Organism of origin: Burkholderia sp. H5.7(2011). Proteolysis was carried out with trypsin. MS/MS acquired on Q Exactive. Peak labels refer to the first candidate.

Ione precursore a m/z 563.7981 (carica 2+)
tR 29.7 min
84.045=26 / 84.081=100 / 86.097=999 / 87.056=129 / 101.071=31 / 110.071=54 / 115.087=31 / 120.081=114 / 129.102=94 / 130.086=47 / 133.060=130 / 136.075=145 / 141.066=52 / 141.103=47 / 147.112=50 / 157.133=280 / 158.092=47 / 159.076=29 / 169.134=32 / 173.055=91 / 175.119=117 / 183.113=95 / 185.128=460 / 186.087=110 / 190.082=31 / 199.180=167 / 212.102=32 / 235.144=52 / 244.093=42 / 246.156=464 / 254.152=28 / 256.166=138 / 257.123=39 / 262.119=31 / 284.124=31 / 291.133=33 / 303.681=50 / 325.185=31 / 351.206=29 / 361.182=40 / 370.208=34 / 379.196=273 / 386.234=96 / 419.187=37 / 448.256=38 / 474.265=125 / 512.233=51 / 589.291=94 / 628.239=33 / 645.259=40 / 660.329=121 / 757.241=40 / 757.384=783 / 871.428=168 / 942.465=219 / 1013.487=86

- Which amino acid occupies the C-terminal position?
  R, that is, arginine.

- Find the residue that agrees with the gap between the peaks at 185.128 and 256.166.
  Observed difference: 71.038. Matching residue: alanine (A). Residue mass: 71.037.

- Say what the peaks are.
  y1 +R (175.119), y2 +A (246.156), y3 +D (361.182), y4 +L (474.265), y5 +D (589.291), y6 +A (660.329), y7 +P (757.384), y7 2+ (379.196), y8 +N (871.428), y9 +A (942.465), b2 +IA (185.128), b3 +A (256.166), b4 +N (370.208), y1-NH3 (158.092), a2 (157.133), internal-AN (186.087), internal-NP (212.102), internal-AAN (257.123), internal-PAD (284.124), internal-PADLD (512.233), imm(L/I) (86.097), imm(N) (87.056)

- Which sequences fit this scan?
    IAANPADLDAR | high

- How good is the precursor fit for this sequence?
  The mass error is +3.4 ppm, as the calculated m/z is 563.7962.

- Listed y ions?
  y1, y2, y3, y4, y5, y6, y7, y8 and y9.